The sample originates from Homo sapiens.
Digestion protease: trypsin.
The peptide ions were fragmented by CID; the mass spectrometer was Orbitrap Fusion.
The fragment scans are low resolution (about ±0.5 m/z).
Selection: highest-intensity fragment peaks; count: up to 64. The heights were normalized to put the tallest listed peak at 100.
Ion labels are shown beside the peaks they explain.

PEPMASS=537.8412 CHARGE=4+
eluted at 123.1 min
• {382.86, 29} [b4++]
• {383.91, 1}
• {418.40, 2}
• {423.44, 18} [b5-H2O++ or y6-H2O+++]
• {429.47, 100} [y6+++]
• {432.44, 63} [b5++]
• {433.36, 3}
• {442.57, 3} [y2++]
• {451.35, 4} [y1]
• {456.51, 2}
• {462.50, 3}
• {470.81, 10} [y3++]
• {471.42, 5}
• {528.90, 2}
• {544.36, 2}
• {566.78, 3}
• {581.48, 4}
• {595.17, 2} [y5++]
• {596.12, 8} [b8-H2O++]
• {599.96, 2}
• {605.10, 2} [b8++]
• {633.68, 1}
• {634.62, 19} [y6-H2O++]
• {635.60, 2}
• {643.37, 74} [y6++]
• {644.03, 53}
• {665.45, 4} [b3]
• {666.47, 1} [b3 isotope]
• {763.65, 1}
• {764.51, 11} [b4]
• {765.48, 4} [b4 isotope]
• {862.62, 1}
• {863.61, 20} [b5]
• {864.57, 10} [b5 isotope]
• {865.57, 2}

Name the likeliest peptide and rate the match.
* [TMTpro]-FVNVVPTFGK[TMTpro]K[TMTpro], 0.99

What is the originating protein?
Ubiquitin-like FUBI-ribosomal protein eS30 fusion protein (FAU, P62861), residues 116 to 126.

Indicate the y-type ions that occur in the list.
y1, y2, y3, y5 and y6.